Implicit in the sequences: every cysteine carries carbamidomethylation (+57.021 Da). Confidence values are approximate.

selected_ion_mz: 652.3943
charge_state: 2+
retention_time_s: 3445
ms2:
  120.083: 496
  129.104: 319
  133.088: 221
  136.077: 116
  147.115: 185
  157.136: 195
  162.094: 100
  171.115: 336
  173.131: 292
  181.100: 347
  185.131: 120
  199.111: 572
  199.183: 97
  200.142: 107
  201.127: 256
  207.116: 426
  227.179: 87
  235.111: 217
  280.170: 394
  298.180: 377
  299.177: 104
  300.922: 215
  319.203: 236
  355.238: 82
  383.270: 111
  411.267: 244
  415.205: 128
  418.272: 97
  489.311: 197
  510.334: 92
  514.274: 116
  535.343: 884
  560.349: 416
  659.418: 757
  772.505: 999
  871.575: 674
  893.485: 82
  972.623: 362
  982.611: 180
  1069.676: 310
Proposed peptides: {"FSPTVIVAAVTAK": "confident"}
Calculated monoisotopic mass: 1302.7547 Da; Matched intensity: 84%; Protein's organism: Brochothrix thermosphacta; Neutral mass: 1302.774 Da; Residues whose order the peaks leave open: F1-S2, T11-A12
Ion assignments: 120.08: imm. F; 129.10: y1-H2O; 147.12: y1; 171.12: internal-VA; 181.10: internal-PT-H2O; 199.11: internal-PT; 200.14: y2-H2O; 201.13: y2-NH3; 207.12: a2; 235.11: b2; 280.17: internal-PTV-H2O; 298.18: internal-PTV; 319.20: y3; 355.24: internal-IVAA; 383.27: internal-VIVA; 411.27: internal-PTVI; 415.21: b4-H2O; 418.27: y4; 489.31: y5; 510.33: internal-PTVIV; 514.27: b5-H2O; 535.34: y11^2+; 560.35: y6; 659.42: y7; 772.51: y8; 871.58: y9; 972.62: y10; 1069.68: y11

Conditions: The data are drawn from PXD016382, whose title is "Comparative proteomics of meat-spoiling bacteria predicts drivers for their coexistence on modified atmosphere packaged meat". Peptides were produced with trypsin as the protease. Mass spectrometer: Q Exactive HF-X. Fragmentation method: HCD.